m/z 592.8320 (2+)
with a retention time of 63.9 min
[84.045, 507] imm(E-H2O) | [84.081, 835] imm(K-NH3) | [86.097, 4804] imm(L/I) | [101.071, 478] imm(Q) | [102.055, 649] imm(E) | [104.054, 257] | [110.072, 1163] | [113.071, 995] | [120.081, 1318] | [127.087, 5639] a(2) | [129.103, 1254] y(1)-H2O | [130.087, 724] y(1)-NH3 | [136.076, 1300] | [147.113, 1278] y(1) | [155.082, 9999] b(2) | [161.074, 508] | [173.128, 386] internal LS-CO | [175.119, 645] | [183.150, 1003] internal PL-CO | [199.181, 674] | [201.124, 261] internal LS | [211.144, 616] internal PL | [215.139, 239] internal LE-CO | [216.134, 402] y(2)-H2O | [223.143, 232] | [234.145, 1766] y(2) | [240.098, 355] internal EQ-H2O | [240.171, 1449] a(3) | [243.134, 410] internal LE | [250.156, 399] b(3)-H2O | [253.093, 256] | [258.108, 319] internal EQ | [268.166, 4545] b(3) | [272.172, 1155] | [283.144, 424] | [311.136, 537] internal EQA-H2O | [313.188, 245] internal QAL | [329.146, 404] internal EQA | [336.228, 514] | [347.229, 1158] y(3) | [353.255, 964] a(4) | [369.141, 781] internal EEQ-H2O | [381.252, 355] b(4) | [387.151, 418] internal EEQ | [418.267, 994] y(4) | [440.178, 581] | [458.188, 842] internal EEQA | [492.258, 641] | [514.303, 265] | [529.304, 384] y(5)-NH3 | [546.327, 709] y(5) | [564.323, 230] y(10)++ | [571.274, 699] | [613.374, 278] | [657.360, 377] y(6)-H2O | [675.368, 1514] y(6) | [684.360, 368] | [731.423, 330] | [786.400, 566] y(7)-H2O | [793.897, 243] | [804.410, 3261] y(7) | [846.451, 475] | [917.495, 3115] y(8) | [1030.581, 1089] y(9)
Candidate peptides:
#1 GPLLEEQALSK	0.99
Modified residues: none
Chemical formula: C52H89N13O18
Calculated monoisotopic mass: 1183.6449 Da
Mass error: +3.9 ppm
Explained intensity: 81%
Backbone bonds with an ion: 10 of 10
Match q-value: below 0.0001
Protein: Protein FAM98B (Fam98b, Q80VD1)
Order not shown by the fragments: none

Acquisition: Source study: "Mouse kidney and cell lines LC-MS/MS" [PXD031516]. Organism: Mus musculus. Experimental condition: genotype: wild type. The proteins had been digested by trypsin. Fragmented by HCD.